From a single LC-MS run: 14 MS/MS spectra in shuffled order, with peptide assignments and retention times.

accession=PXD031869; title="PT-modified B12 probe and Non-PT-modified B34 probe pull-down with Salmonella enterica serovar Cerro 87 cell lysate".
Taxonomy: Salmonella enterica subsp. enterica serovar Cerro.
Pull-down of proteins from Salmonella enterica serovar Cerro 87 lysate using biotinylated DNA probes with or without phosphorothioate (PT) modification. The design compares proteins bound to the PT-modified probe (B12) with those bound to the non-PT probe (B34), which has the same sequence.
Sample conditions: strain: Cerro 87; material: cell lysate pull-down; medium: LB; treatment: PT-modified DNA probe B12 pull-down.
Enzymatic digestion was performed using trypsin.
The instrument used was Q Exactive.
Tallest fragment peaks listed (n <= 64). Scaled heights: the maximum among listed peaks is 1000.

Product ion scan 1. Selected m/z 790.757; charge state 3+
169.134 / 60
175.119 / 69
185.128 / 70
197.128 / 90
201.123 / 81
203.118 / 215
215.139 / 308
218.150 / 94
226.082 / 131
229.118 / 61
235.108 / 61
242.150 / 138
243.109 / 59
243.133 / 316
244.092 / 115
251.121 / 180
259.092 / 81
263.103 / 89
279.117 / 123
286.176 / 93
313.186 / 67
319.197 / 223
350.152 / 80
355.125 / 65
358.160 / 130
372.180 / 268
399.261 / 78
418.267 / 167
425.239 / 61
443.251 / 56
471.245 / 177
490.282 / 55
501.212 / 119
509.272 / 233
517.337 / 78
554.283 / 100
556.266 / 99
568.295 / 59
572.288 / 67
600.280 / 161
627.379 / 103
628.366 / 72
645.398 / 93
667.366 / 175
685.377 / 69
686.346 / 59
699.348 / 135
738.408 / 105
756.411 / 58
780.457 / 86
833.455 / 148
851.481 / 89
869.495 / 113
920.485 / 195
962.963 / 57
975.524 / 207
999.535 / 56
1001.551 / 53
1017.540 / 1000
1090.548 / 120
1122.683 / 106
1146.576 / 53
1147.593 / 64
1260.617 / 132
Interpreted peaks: LA internal 185.128, y2-NH3 201.123, a2 215.139, y2 218.150, NE-H2O internal 226.082, EV internal 229.118, LQ internal 242.150, QN internal 243.109, b2 243.133, NE internal 244.092, EE internal 259.092, TLA internal 286.176, ALQ internal 313.186, y3 319.197, EEV internal 358.160, b3 372.180, LTLA internal 399.261, y4 418.267, a4 443.251, b4 471.245, PSGMQ internal 501.212, y10++ 509.272, y5 517.337, PSGMQV internal 600.280, y6-H2O 627.379, y6-NH3 628.366, y6 645.398, b6-H2O 667.366, b6 685.377, b7-H2O 780.457, y8 833.455, b8-H2O 851.481, b8 869.495, y9 920.485, y10-H2O 999.535, y10 1017.540, y11 1146.576, y12 1260.617
Top hit: IEEVLTLALQNEPSGMQVVTAK
Certainty: confident
Close rivals: nothing close
Elution time: 49.4 minutes

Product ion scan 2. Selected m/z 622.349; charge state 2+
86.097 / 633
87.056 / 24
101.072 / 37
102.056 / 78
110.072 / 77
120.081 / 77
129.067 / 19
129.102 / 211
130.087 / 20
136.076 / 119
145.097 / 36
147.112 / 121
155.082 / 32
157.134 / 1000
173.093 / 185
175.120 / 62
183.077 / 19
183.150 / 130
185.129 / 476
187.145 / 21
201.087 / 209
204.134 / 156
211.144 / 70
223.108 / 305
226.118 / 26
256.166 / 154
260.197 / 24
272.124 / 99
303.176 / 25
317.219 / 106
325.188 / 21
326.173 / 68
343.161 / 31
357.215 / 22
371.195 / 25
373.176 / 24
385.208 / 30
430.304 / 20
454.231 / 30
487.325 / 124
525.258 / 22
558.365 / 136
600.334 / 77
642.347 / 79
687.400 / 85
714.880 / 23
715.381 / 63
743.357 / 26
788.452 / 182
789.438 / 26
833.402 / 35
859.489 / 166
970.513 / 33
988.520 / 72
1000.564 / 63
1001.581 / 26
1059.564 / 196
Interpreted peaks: immonium L/I 86.097, AG-CO internal 101.072, immonium E 102.056, AG internal 129.067, y1-H2O 129.102, y1-NH3 130.087, AT-CO internal 145.097, y1 147.112, AT-H2O internal 155.082, a2 157.134, AT internal 173.093, AE-H2O internal 183.077, b2 185.129, AE internal 201.087, y2 204.134, b3 256.166, AEA internal 272.124, y3 317.219, a4 357.215, EAGL internal 371.195, b4 385.208, y4 430.304, y5 487.325, y6 558.365, y7 687.400, y8 788.452, y9 859.489, y10-H2O 970.513, y11 1059.564
Top hit: AIAEATEAGLLGK
Certainty: confident
Close rivals: nothing close
Elution time: 28.0 minutes

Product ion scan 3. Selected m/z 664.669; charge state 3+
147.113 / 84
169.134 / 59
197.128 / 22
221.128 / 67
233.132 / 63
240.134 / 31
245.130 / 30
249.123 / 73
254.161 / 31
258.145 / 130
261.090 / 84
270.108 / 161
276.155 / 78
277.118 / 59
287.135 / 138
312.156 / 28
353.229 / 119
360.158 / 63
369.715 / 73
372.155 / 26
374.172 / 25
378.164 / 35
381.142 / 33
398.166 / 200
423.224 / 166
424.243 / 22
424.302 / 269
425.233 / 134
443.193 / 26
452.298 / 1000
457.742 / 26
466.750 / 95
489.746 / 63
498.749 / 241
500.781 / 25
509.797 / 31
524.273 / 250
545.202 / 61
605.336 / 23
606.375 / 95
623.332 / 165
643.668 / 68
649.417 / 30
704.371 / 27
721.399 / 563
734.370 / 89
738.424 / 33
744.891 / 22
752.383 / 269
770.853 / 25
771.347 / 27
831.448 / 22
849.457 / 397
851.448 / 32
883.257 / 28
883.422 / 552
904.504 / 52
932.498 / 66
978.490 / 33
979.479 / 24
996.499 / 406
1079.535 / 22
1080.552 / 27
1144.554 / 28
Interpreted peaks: y1 147.113, PV-CO internal 169.134, PV internal 197.128, TF-CO internal 221.128, IM internal 245.130, TF internal 249.123, b2 254.161, y2-H2O 258.145, ME internal 261.090, PGD internal 270.108, y2 276.155, FE internal 277.118, b3 353.229, MEV internal 360.158, IME internal 374.172, TFE internal 378.164, PGDQ internal 398.166, y3 423.224, a4 424.302, b8++ 425.233, b4 452.298, b9-H2O++ 489.746, b9++ 498.749, y4 524.273, PGDQM[+15.9949] internal 545.202, y5-H2O 605.336, b6 606.375, y5 623.332, b7-NH3 704.371, b7 721.399, y6-H2O 734.370, y6 752.383, y13++ 770.853, b8-H2O 831.448, b8 849.457, y7 883.422, b9-CH4SO 932.498, b9-H2O 978.490, b9 996.499
Top hit: RPVVPGDQM[+15.9949]IMEVTFEK
Certainty: confident
Close rivals: nothing close
Elution time: 34.8 minutes

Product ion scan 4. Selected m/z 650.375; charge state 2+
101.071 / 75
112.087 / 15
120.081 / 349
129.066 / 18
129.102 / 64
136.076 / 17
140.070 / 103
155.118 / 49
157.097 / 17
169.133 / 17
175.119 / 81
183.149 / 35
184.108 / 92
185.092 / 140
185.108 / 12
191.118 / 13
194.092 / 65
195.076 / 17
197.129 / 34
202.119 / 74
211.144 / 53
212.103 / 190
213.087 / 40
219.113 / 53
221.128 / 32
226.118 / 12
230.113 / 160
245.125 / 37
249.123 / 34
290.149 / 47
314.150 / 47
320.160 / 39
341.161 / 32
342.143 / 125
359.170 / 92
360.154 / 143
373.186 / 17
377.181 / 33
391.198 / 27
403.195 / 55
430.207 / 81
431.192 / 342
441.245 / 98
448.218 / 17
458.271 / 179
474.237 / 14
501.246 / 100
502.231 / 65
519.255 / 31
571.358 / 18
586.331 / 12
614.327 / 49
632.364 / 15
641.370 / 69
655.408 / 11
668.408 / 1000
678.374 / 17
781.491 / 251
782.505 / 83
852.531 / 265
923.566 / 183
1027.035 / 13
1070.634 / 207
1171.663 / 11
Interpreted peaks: a1 101.071, immonium R-NH3 112.087, immonium F 120.081, PV-CO internal 169.133, y1 175.119, LP-CO internal 183.149, FA-CO internal 191.118, PV internal 197.129, a2 202.119, LP internal 211.144, b2-H2O 212.103, b2-NH3 213.087, FA internal 219.113, TF-CO internal 221.128, b2 230.113, y2-NH3 245.125, TF internal 249.123, FAA internal 290.149, TFA internal 320.160, b3-H2O 359.170, b3-NH3 360.154, b3 377.181, TFAA internal 391.198, b4-H2O 430.207, b4-NH3 431.192, y4-NH3 441.245, b4 448.218, y4 458.271, b5-H2O 501.246, b5-NH3 502.231, b5 519.255, y5 571.358, b6-H2O 614.327, p-H2O++ 641.370, y6 668.408, y7 781.491, y8 852.531, y9 923.566, y10 1070.634
Top hit: QTFAALPLPVSR
Certainty: confident
Close rivals: nothing close
Elution time: 39.5 minutes

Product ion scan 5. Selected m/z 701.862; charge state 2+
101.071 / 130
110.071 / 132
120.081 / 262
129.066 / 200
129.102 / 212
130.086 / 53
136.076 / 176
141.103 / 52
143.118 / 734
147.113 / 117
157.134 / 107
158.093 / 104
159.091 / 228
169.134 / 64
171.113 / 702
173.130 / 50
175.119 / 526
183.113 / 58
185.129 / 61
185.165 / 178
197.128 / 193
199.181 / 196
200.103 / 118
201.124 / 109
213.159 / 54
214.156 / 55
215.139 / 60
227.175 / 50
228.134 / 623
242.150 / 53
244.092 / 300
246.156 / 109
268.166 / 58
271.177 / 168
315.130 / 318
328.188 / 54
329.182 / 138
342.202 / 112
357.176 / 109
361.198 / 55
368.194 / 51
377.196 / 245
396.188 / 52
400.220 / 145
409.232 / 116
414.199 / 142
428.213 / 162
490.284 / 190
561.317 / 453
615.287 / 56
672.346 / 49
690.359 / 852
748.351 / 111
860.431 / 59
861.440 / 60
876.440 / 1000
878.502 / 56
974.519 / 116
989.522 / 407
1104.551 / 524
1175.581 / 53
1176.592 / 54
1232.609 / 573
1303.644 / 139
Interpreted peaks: AG-CO internal 101.071, AG internal 129.066, a2 143.118, AL-CO internal 157.134, y1-NH3 158.093, immonium W 159.091, b2 171.113, y1 175.119, AL internal 185.129, AGA internal 200.103, b3 228.134, GAD internal 244.092, y2 246.156, AGAD internal 315.130, GADL internal 357.176, y3 377.196, b5-H2O 396.188, b5 414.199, y4 490.284, y5 561.317, y6-H2O 672.346, y6 690.359, y7 876.440, y8 989.522, y9 1104.551, y10 1175.581, y10 isotope 1176.592, y11 1232.609, y12 1303.644
Top hit: VAGADLWEALMAR
Certainty: confident
Close rivals: nothing close
Elution time: 54.8 minutes

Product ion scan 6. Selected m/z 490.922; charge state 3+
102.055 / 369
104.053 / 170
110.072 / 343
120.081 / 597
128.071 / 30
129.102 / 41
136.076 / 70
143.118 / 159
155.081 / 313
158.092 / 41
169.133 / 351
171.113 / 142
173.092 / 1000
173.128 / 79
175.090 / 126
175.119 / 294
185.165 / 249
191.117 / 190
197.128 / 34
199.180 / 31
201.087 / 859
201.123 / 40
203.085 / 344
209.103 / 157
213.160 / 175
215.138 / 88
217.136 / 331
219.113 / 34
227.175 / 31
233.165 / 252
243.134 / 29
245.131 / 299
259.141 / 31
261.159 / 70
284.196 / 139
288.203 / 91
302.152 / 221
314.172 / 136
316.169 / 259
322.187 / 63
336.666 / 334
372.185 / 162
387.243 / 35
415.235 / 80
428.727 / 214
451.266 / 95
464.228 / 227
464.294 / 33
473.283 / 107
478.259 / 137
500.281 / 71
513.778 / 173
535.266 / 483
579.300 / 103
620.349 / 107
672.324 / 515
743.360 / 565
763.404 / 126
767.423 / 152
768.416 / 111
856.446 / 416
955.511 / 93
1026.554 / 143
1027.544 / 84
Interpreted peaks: immonium E 102.055, immonium M 104.053, immonium H 110.072, AV-CO internal 143.118, y1-NH3 158.092, AV internal 171.113, a2 173.092, MA-CO internal 175.090, y1 175.119, VL-CO internal 185.165, b2 201.087, MA internal 203.085, AH internal 209.103, VL internal 213.160, EL-CO internal 215.138, LM-CO internal 217.136, EL internal 243.134, LM internal 245.131, y2-NH3 259.141, AVL internal 284.196, MAV internal 302.152, b3 314.172, LMA internal 316.169, LAH internal 322.187, y6++ 336.666, y7++ 372.185, LMAV internal 415.235, y8++ 428.727, y4 464.228, y9++ 478.259, y10++ 513.778, y5 535.266, y11++ 579.300, y6 672.324, y7 743.360, y8 856.446, y9 955.511, y10 1026.554
Top hit: AELMAVLAHAGMTR
Certainty: confident
Close rivals: nothing close
Elution time: 39.2 minutes

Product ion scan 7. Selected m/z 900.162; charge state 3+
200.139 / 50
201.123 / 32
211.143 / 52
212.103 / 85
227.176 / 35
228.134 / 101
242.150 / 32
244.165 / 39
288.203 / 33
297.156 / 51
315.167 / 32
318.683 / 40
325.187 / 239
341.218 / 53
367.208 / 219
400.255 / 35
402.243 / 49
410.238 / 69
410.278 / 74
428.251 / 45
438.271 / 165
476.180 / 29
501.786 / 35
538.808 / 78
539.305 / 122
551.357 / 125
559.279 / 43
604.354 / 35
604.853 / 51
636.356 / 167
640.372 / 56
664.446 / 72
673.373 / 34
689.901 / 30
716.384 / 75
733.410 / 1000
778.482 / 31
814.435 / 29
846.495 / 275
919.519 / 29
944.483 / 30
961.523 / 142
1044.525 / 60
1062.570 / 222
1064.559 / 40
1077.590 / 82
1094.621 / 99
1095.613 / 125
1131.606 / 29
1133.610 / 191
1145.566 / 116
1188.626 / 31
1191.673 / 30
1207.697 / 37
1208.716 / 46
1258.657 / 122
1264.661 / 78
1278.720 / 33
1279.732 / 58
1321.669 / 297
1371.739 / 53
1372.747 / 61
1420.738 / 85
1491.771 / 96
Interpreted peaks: NI-CO internal 200.139, b2 211.143, PN internal 212.103, IL internal 227.176, NI internal 228.134, GIA internal 242.150, y2 288.203, y5++ 318.683, b3 325.187, NIL internal 341.218, y6++ 367.208, y3 402.243, a4 410.278, b4 438.271, y4 539.305, b5 551.357, y5 636.356, b6 664.446, y6-NH3 716.384, y6 733.410, b7 778.482, y7 846.495, b9-NH3 919.519, y8 961.523, y9 1062.570, b11-NH3 1077.590, b11 1094.621, y10 1133.610, b12 1207.697, y12 1321.669, y13 1420.738, y14 1491.771
Top hit: LPNILLNGTTGIAVGMATDIPPHNLR
Certainty: confident
Close rivals: nothing close
Elution time: 56.2 minutes

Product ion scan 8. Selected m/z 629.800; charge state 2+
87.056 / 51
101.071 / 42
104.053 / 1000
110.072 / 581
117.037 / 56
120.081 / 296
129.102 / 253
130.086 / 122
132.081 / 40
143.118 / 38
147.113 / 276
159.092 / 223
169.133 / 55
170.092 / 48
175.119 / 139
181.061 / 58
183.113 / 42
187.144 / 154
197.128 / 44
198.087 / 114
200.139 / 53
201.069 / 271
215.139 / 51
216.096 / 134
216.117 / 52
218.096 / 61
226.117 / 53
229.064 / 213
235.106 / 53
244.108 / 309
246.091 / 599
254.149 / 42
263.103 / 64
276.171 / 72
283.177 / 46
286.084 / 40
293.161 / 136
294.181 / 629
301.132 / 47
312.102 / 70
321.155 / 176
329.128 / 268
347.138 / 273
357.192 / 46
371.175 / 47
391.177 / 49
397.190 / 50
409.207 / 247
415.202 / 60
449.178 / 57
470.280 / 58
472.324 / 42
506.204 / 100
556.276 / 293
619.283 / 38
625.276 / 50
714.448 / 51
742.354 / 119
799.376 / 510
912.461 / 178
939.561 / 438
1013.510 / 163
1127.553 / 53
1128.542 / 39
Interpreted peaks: immonium N 87.056, immonium M 104.053, immonium F 120.081, y1-H2O 129.102, y1-NH3 130.086, y1 147.113, immonium W 159.092, TL-CO internal 187.144, TL-H2O internal 197.128, NT-H2O internal 198.087, TL internal 215.139, NT internal 216.096, a2 218.096, b2-NH3 229.064, FD-CO internal 235.106, GW internal 244.108, b2 246.091, FD internal 263.103, y2-H2O 276.171, y2 294.181, b3-H2O 329.128, b3 347.138, LGW internal 357.192, GWF internal 391.177, y3 409.207, WFD internal 449.178, GWFD internal 506.204, y4 556.276, y5 742.354, y6 799.376, y7 912.461, y8 1013.510, y9 1127.553
Top hit: MNTLGWFDFK
Certainty: confident
Close rivals: nothing close
Elution time: 51.4 minutes

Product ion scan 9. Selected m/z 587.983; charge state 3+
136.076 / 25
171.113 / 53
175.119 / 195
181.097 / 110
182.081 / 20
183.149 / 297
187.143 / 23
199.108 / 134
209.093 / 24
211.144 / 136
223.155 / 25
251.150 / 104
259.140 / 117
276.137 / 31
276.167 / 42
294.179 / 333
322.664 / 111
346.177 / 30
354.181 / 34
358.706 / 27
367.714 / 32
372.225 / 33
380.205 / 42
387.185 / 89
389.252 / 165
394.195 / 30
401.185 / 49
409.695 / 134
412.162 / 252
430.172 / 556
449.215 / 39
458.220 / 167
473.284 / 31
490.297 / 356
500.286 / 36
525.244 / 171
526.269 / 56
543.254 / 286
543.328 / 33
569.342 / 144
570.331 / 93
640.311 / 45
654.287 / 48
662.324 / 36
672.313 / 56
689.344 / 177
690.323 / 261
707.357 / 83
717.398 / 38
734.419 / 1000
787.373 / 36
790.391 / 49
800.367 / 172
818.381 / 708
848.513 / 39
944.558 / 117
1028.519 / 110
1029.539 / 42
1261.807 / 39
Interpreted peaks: immonium Y 136.076, PT-CO internal 171.113, y1 175.119, PT-H2O internal 181.097, PL-CO internal 183.149, PT internal 199.108, PL internal 211.144, HL-CO internal 223.155, HL internal 251.150, y2-NH3 259.140, FQ internal 276.137, y2 276.167, y5++ 294.179, FPT internal 346.177, y6-H2O++ 358.706, y6++ 367.714, y3-NH3 372.225, y3 389.252, b6-NH3++ 401.185, b6++ 409.695, b3-H2O 412.162, b3 430.172, b7-H2O++ 449.215, b7++ 458.220, y4 490.297, b4-H2O 525.244, b4 543.254, y5-H2O 569.342, b5-H2O 672.313, b5 690.323, y6-NH3 717.398, y6 734.419, a6 790.391, b6-H2O 800.367, b6 818.381, y8 944.558, b8 1028.519
Top hit: EYHLFQPLFPTITR
Certainty: confident
Close rivals: nothing close
Elution time: 49.0 minutes

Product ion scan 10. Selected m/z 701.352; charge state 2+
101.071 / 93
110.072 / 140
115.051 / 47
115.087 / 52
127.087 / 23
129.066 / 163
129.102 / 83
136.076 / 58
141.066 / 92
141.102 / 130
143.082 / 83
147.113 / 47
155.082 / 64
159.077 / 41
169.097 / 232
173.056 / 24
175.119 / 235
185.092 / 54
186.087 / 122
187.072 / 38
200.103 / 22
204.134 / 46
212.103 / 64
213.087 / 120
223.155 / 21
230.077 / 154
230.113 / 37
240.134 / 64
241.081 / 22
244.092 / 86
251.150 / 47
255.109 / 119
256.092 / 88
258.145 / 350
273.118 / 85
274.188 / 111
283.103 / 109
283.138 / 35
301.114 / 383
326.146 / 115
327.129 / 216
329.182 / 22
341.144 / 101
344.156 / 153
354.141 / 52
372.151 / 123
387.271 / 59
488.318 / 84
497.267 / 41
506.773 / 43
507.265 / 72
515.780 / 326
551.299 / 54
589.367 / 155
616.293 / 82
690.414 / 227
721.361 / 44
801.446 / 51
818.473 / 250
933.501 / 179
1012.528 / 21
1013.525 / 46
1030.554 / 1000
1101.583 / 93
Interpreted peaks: a2 101.071, GG internal 115.051, b2 129.066, AP-CO internal 141.102, DA-CO internal 159.077, AP internal 169.097, GD internal 173.056, y1 175.119, PD-CO internal 185.092, b3 186.087, DA internal 187.072, QT-H2O internal 212.103, PD internal 213.087, GGD internal 230.077, QT internal 230.113, DQ internal 244.092, a4 273.118, y2 274.188, b4-H2O 283.103, b4 301.114, PDQ internal 341.144, a5 344.156, b5-H2O 354.141, b5 372.151, y3 387.271, y4 488.318, y9-H2O++ 506.773, y9-NH3++ 507.265, y9++ 515.780, y10++ 551.299, y5 589.367, y6 690.414, y7-NH3 801.446, y7 818.473, y8 933.501, y9-NH3 1013.525, y9 1030.554, y10 1101.583
Top hit: AGGDAPDQTTTIVR
Certainty: confident
Close rivals: nothing close
Elution time: 19.1 minutes

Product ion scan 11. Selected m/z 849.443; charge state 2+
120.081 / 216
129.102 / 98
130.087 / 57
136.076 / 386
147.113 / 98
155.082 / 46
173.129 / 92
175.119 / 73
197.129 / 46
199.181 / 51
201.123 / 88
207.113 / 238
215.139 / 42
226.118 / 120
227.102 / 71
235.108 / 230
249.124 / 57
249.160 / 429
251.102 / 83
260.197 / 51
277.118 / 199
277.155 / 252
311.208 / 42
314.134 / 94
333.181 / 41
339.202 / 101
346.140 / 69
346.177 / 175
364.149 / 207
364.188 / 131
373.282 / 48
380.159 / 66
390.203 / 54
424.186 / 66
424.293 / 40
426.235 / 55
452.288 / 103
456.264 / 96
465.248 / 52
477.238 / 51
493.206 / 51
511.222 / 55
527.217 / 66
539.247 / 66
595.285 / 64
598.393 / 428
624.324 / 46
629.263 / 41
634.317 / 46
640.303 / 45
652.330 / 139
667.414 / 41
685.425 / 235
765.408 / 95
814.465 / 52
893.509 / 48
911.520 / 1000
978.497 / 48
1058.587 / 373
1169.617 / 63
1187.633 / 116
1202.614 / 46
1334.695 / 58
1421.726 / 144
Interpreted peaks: immonium F 120.081, y1-H2O 129.102, y1-NH3 130.087, immonium Y 136.076, y1 147.113, PG internal 155.082, SF-CO internal 207.113, PGA internal 226.118, PE internal 227.102, SF internal 235.108, FE-CO internal 249.124, a2 249.160, YS internal 251.102, y2 260.197, FE internal 277.118, b2 277.155, PES internal 314.134, PGAL internal 339.202, SFE-H2O internal 346.140, b3-H2O 346.177, SFE internal 364.149, b3 364.188, y3 373.282, FEF internal 424.186, PGALL internal 452.288, y9++ 456.264, SFEF internal 511.222, YSFE internal 527.217, PESPGA internal 539.247, y6 598.393, b5 640.303, y7-H2O 667.414, y7 685.425, y8 814.465, y9-H2O 893.509, y9 911.520, y10 1058.587, y11-H2O 1169.617, y11 1187.633, y12 1334.695, y13 1421.726
Top hit: LYSFEFPESPGALLK
Certainty: confident
Close rivals: nothing close
Elution time: 52.4 minutes

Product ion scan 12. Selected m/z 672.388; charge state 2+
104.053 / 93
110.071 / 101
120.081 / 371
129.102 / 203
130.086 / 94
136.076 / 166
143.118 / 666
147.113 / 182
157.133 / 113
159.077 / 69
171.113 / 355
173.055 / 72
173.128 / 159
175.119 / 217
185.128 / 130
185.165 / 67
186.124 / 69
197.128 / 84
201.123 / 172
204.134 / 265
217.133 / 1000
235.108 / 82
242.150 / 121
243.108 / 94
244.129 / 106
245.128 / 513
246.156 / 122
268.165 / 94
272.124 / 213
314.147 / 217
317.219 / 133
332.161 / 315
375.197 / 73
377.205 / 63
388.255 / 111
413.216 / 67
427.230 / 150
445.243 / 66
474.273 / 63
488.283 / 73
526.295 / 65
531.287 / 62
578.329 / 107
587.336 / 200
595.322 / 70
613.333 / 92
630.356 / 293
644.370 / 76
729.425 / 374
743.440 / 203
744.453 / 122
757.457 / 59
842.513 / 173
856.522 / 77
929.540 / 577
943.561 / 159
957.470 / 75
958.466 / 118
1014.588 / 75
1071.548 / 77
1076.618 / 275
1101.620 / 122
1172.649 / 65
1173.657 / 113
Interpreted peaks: immonium F 120.081, y1-H2O 129.102, y1-NH3 130.086, a2 143.118, y1 147.113, AL-CO internal 157.133, b2 171.113, SI-CO internal 173.128, AL internal 185.128, y2-H2O 186.124, SI internal 201.123, y2 204.134, PF-CO internal 217.133, FS internal 235.108, NQ internal 243.108, PF internal 245.128, b3 268.165, NQA internal 314.147, y3 317.219, PFS internal 332.161, y4 388.255, VNQA internal 413.216, NQAL internal 427.230, LPFS internal 445.243, y11-H2O++ 578.329, y11++ 587.336, y6-NH3 613.333, y6 630.356, y7 729.425, y8 842.513, y9 929.540, y10 1076.618, y11 1173.657
Top hit: GLPFSIVNQALGK
Certainty: confident
Close rivals: nothing close
Probable second peptide in the scan: GIASASLAAILEAR (2+), giving y1 175.119, b3 242.150, y2 246.156, y3 375.197, y4 488.283, y7 743.440, y8 856.522, y9 943.561, y10 1014.588, y11 1101.620
Elution time: 49.3 minutes

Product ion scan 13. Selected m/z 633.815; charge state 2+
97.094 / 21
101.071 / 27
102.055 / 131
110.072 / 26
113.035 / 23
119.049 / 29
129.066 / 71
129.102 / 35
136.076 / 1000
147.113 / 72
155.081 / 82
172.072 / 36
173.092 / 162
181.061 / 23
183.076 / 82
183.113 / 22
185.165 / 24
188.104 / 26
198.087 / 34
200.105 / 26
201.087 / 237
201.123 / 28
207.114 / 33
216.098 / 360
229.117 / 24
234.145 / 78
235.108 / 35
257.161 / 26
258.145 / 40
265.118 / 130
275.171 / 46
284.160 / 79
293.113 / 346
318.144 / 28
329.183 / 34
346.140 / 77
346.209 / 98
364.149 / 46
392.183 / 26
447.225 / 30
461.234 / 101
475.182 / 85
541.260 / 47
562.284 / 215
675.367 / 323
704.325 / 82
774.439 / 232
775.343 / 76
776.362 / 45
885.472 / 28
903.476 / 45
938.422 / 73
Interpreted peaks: immonium Q 101.071, a1 102.055, y1-H2O 129.102, immonium Y 136.076, y1 147.113, a2 173.092, b2-H2O 183.076, AQ internal 200.105, b2 201.087, EV-CO internal 201.123, AY-CO internal 207.114, EV internal 229.117, AY internal 235.108, y2-H2O 257.161, y2-NH3 258.145, YE-CO internal 265.118, y2 275.171, YE internal 293.113, y3-NH3 329.183, b3-H2O 346.140, y3 346.209, b3 364.149, YEV internal 392.183, y4 461.234, b4-H2O 475.182, y5 562.284, y6 675.367, y7 774.439, y8-H2O 885.472, y8 903.476
Top hit: EAYEVLTDAQK
Certainty: confident
Close rivals: nothing close
Elution time: 23.6 minutes

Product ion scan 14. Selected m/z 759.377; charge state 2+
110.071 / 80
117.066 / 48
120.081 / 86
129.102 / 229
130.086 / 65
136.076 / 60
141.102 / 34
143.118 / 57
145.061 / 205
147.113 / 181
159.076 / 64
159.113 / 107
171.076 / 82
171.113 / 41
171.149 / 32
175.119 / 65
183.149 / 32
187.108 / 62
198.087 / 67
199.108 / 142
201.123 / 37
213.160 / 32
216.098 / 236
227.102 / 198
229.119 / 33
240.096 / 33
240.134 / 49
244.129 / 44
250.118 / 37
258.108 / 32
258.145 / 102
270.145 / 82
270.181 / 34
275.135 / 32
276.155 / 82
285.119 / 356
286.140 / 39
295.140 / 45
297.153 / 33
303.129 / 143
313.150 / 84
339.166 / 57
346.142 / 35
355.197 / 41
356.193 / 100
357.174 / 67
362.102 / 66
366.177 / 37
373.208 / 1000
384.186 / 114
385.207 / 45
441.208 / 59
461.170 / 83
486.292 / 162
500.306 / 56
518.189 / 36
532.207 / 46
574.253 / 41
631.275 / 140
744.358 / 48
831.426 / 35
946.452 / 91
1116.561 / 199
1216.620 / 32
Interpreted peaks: a2 117.066, y1-H2O 129.102, y1-NH3 130.086, GI-CO internal 143.118, b2 145.061, y1 147.113, AS internal 159.076, SV-CO internal 159.113, GI internal 171.113, SV internal 187.108, b3-H2O 198.087, PE-CO internal 199.108, ID-CO internal 201.123, VI internal 213.160, b3 216.098, PE internal 227.102, ID internal 229.119, SVG internal 244.129, y2-H2O 258.145, VGI internal 270.181, a4 275.135, y2 276.155, b4-H2O 285.119, GID internal 286.140, b4 303.129, DMV internal 346.142, y3-H2O 355.197, DDM internal 362.102, y3 373.208, b5-H2O 384.186, VGID internal 385.207, b6-H2O 441.208, DDMV internal 461.170, y4 486.292, y7 831.426, y8 946.452, y10 1116.561
Top hit: SGASVGIDDMVIPEK
Certainty: confident
Close rivals: nothing close
Elution time: 34.2 minutes